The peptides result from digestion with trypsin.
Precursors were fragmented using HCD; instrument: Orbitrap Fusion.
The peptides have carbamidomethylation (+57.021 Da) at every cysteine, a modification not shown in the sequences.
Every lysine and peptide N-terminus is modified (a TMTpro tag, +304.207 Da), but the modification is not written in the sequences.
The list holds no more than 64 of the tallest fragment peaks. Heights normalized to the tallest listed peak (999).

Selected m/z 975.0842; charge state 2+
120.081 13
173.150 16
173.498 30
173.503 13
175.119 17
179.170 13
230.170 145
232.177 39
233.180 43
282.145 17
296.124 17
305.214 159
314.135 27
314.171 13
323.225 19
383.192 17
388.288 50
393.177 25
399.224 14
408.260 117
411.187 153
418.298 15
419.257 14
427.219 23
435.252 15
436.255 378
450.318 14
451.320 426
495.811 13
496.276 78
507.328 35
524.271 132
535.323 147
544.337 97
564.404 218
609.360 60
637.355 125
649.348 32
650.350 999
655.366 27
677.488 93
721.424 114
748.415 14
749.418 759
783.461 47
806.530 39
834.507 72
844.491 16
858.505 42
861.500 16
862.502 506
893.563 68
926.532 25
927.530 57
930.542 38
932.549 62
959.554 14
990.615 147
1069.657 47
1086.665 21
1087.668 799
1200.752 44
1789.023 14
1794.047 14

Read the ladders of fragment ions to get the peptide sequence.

The uncharged mass of the precursor at m/z 975.0842 (2+) is 1948.154 Da.

y ions, from the C-terminus, starting at water plus a proton (19.018):
y1 451.320: +432.302 = K(+304.21)
y2 564.404: +113.084 = L/I
y3 677.488: +113.084 = L/I
y4 806.530: +129.042 = E
y5 893.563: +87.033 = S
y6 990.615: +97.052 = P
y7 1087.668: +97.053 = P
y8 1200.752: +113.084 = L/I
Interval from the last y ion to the full peptide (MH+): 748.41 = an open gap

The b series is read from the N-terminus and starts from a proton (1.007):
b1 436.255: +435.248 = M with the terminal +304.21
b2 535.323: +99.068 = V
b3 650.350: +115.027 = D
b4 749.418: +99.068 = V
b5 862.502: +113.084 = L/I
b6 959.554: +97.052 = P

matched_peptide = MVDVIPPSEILK; calculated_mass = 1948.156 Da. These steps cannot tell L from I.

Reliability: near certain, 99%
Fragment assignments: 282.145: int PPS, 296.124: int PSE-18, 305.214: whole tag, 314.135: int PSE, 314.171: int VDV, 408.260: a1, 411.187: int PPSE, 427.219: int PSEI, 436.255: b1, 451.320: y1, 495.811: y6^2, 507.328: a2, 524.271: int PPSEI, 535.323: b2, 544.337: y7^2, 564.404: y2, 637.355: int PPSEIL, 650.350: b3, 677.488: y3, 721.424: a4, 749.418: b4, 806.530: y4, 834.507: a5, 844.491: b5-18, 862.502: b5, 893.563: y5, 959.554: b6, 990.615: y6, 1069.657: y7-18, 1087.668: y7, 1200.752: y8